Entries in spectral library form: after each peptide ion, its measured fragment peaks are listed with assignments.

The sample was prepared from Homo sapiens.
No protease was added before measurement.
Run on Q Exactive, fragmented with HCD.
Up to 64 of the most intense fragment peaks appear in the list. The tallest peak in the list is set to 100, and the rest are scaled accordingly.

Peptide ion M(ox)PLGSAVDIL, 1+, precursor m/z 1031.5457
110.0712	13	?
120.0806	11	?
129.1020	32	?
136.0754	11	?
181.0971	14	b2-CH4SO
217.1004	13	a2
245.0953	54	b2
249.1233	10	?
268.1654	16	int PLG
276.1705	10	?
286.1392	15	int AVD
294.1812	16	b3-CH4SO
315.1661	13	int GSAV
340.1686	15	?
351.2026	15	b4-CH4SO
355.1975	12	int PLGS
358.1794	62	b3
375.1663	13	?
393.1768	19	?
408.2238	12	?
415.2005	32	b4
420.2242	9	?
426.2349	17	int PLGSA
430.1930	17	?
438.2345	18	b5-CH4SO
446.2030	28	?
464.2136	40	?
474.2364	9	a5
481.2772	10	?
484.2222	19	b5-H2O
491.2610	20	?
502.2327	37	b5
509.2717	44	b6-CH4SO
525.2642	9	?
525.3035	26	int PLGSAV
535.2870	9	?
543.2770	34	?
545.2728	16	a6
555.2591	52	b6-H2O
563.2807	22	?
573.2698	64	b6
580.3461	19	?
590.3297	13	?
608.3401	54	b7-CH4SO
640.3297	24	?
644.3439	19	a7
654.3279	21	b7-H2O
672.3384	67	b7
678.3079	25	?
705.3566	12	?
723.3666	93	b8-CH4SO
753.4137	10	?
769.3541	20	b8-H2O
787.3654	96	b8
808.4559	17	?
818.4401	15	?
836.4507	63	b9-CH4SO
872.4555	12	a9
882.4371	16	b9-H2O
884.5095	15	y9
900.4495	44	b9
949.5365	15	?
967.5453	100	precursor-CH4SO
1013.5309	13	precursor-H2O
ID confidence: very high, 99%

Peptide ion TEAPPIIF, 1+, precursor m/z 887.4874
116.0704	2	?
133.0856	4	?
141.1020	2	int AP-CO
169.0970	3	int AP
177.1120	1	?
183.1494	2	int PI-CO
195.1128	2	int PP
211.1440	3	int PI
212.1392	4	?
227.1753	1	int II
231.0975	4	b2
266.1500	3	int APP
279.1702	2	y2
280.2019	6	?
284.1241	1	?
302.1345	5	b3
308.1967	23	int PPI
324.2280	3	int PII
325.2234	2	?
326.1345	6	?
351.2388	4	?
379.2337	7	int APPI
381.1762	1	b4-H2O
393.2858	5	?
399.1872	5	b4
421.2805	19	int PPII
439.2905	1	?
464.3222	2	?
489.3068	6	y4
492.3177	8	?
496.2398	3	b5
504.3191	2	?
522.3275	1	?
538.2876	1	?
581.3292	4	a6
586.3590	100	y5
591.3132	3	b6-H2O
609.3236	11	b6
633.3621	1	?
651.3702	3	?
657.3960	4	y6
694.4126	6	a7
704.3975	3	b7-H2O
722.4077	13	b7
ID confidence: very high, 99%

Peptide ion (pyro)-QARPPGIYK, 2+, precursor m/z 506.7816
110.0710	2	?
112.0865	1	imm. R-NH3
115.0865	1	?
119.0488	3	?
129.0957	2	?
129.1019	43	y1-H2O
130.0858	27	y1-NH3
132.1017	1	?
136.0753	76	imm. Y
136.0803	1	?
136.0822	1	?
147.1124	55	y1
147.1186	1	?
155.0806	1	a2
183.0760	2	b2
247.1439	1	?
249.1596	1	?
253.1465	2	?
267.1439	1	b5++
292.1650	8	y2-H2O
293.1491	2	y2-NH3
295.6556	1	b6++
310.1755	46	y2
322.1499	2	b3-NH3
337.2225	1	?
337.6974	2	y6++
338.1990	4	?
339.1771	11	b3
343.0952	1	?
365.2161	2	int PPGI
415.7444	1	y7++
419.2019	1	b4-NH3
423.2573	2	y3
424.7239	1	b8-H2O++
436.2284	1	b4
449.7683	4	?
477.2577	1	?
480.2789	1	y4
489.1528	2	?
497.7774	2	precursor-H2O++
562.3096	1	a6
577.3339	1	y5
590.3032	35	b6
674.3854	11	y6
675.3922	58	a7
703.3871	100	b7
709.3708	2	?
812.3896	1	?
822.4557	1	?
838.4553	33	a8
866.4504	45	b8
883.4719	4	?
884.4592	6	?
ID confidence: very high, 99%

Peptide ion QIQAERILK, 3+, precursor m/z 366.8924
120.0807	13	?
129.0657	30	?
129.1021	62	y1-H2O
130.0861	47	y1-NH3
132.1017	7	?
133.0858	9	?
136.0755	10	?
147.1126	53	y1
155.0701	13	?
166.0532	6	?
169.1335	7	?
175.1189	8	?
196.1445	27	?
197.1285	100	?
214.1551	16	a2
224.1397	10	b2-H2O
225.1235	13	b2-NH3
242.1499	5	b2
260.1971	11	y2
265.1948	7	y4++
304.1615	6	?
329.7161	9	y5++
329.8517	5	?
342.8772	6	?
349.2603	14	?
352.1994	5	b3-H2O
353.1817	11	b3-NH3
354.6930	38	b6-H2O++
356.2107	6	?
360.8890	87	precursor-H2O+++
365.2346	42	y6++
380.5718	6	?
397.2381	11	?
410.7431	9	?
411.2334	18	b7-H2O++
420.2594	33	y7-H2O++
420.7508	73	y7-NH3++
429.2638	13	y7++
431.7667	8	?
435.2353	12	?
451.2296	7	?
453.7813	9	?
462.2747	30	?
467.7773	18	b8-H2O++
468.2200	17	?
470.2704	6	int AERI
476.2911	7	?
476.7825	13	b8++
483.7432	7	?
487.2833	11	?
494.2737	20	?
529.3831	6	y4
541.3226	5	?
553.3106	6	?
555.3618	5	?
581.3036	16	?
583.3559	12	?
658.4237	10	y5
666.3947	9	?
694.3882	19	?
709.3634	5	b6-NH3
711.4142	9	?
729.4639	17	y6
840.4944	6	y7-NH3
ID confidence: very high, 99%